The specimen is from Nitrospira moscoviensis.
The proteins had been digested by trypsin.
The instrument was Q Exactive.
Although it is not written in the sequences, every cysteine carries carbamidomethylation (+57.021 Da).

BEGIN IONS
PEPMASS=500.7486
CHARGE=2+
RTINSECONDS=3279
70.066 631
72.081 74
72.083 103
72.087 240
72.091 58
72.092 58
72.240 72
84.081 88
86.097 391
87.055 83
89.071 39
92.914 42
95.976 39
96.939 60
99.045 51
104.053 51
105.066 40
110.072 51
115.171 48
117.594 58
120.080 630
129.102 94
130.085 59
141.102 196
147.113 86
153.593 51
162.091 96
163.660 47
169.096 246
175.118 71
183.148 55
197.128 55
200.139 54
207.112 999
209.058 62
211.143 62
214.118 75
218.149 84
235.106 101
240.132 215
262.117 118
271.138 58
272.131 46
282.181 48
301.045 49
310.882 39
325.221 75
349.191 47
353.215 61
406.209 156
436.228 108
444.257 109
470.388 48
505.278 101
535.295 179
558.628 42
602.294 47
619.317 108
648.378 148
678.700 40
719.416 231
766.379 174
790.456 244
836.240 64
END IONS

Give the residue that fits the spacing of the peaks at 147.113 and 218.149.
The distance between the peaks is 71.036, which fits the residue mass of alanine (A), 71.037.

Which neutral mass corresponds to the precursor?
The m/z less the proton mass (1.00728), all multiplied by 2, is 999.483 Da.

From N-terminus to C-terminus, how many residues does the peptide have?
The peptide is 9 residues long.

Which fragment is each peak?
147.113: y1+ +K; 218.149: y2+ +A; 349.191: y3+ +M; 406.209: y4+ +G; 505.278: y5+ +V; 619.317: y6+ +N; 766.379: y7+ +F; 235.106: b2+ +SF; 129.102: y1-H2O+; 130.085: y1-NH3+; 200.139: y2-H2O+; 602.294: y6-NH3+; 207.112: a2+; 271.138: NVG internal; 72.081: immonium V; 84.081: immonium K-NH3; 87.055: immonium N; 104.053: immonium M; 120.080: immonium F

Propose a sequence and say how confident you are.
SFFNVGMAK (confidence 99%)
Probable second peptide in the scan: LPAALVFNR, 2+, precursor 500.80. Ions: 175.118: y1+; 211.143: b2+; 282.181: b3+; 353.215: b4+; 436.228: y3+; 535.295: y4+; 648.378: y5+; 719.416: y6+; 790.456: y7+